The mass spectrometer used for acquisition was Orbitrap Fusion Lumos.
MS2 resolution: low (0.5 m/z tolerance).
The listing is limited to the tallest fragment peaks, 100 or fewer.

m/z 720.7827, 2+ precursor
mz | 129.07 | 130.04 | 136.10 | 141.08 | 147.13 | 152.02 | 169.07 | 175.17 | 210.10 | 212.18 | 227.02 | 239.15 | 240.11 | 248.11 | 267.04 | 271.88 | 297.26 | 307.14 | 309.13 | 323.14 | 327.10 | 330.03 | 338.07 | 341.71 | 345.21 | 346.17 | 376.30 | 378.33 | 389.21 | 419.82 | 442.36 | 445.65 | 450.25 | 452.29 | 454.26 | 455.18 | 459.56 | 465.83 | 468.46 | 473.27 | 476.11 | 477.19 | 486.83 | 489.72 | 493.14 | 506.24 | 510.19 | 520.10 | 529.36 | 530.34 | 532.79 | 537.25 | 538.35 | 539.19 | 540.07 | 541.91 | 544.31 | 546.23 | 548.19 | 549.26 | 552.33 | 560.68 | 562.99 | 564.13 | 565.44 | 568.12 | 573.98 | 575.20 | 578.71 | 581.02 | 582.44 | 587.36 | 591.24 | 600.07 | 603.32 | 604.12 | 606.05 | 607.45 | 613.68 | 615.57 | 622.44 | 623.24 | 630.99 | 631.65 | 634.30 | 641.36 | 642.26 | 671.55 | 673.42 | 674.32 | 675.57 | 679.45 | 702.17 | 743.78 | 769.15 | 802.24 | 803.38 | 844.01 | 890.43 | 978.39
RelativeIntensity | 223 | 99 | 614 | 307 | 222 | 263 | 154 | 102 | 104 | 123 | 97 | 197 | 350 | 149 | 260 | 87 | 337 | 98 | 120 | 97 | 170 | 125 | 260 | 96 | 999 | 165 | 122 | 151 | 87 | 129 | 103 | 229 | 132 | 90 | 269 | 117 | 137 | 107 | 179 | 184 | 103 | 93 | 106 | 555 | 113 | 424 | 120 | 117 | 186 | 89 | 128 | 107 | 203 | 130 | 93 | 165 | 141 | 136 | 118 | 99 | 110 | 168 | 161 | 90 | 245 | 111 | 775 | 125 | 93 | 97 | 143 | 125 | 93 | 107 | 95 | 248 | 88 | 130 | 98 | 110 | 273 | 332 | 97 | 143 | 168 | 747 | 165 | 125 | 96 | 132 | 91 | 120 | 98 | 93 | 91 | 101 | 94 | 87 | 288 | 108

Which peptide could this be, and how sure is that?
S[+79.9663]VAS[+79.9663]S[+79.9663]QPAKPTK, probability 99%

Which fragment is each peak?
129.07: y1-H2O, 147.13: y1, 169.07: b2-H3PO4, 239.15: a2, 240.11: b3-H3PO4, 248.11: y2, 267.04: b2, 338.07: b3, 345.21: y3, 473.27: y4, 544.31: y5, 573.98: b5-H3PO4, 641.36: y6, 642.26: y6 iso1, 702.17: b6-H3PO4